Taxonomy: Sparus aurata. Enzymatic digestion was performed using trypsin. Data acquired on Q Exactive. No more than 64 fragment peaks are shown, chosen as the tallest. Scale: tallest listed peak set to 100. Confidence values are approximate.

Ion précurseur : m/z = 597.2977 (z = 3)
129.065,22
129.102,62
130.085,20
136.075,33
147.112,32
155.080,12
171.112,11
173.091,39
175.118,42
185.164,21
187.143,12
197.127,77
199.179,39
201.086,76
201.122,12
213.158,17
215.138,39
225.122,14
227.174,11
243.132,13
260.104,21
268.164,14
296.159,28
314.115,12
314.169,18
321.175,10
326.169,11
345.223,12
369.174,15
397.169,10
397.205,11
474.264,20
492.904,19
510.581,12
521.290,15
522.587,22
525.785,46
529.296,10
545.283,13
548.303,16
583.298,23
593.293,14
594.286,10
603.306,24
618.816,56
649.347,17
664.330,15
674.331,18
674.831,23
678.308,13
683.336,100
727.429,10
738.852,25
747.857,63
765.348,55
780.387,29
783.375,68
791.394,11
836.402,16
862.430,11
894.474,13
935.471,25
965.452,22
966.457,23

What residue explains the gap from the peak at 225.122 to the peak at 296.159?
A residue mass of 71.037, that of alanine (A), matches the observed gap of 71.037.

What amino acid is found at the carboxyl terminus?
That is arginine (R).

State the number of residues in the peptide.
Peptide length = 15 residues.

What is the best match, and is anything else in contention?
  (-17.03)-QIAEEADRKYEEVAR 99%

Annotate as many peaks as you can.
136.075 imm. Y; 171.112 internal VA; 173.091 internal AE-CO; 175.118 y1; 197.127 a2; 201.086 internal AE; 225.122 b2; 268.164 a3; 296.159 b3; 314.169 internal IAE; 345.223 y3; 474.264 y4; 522.587 y13³⁺; 525.785 y8²⁺; 583.298 y9²⁺; 594.286 b10²⁺; 603.306 y5; 618.816 y10²⁺; 674.331 y11-H2O²⁺; 674.831 y11-NH3²⁺; 683.336 y11²⁺; 738.852 y12-H2O²⁺; 747.857 y12²⁺; 783.375 y13²⁺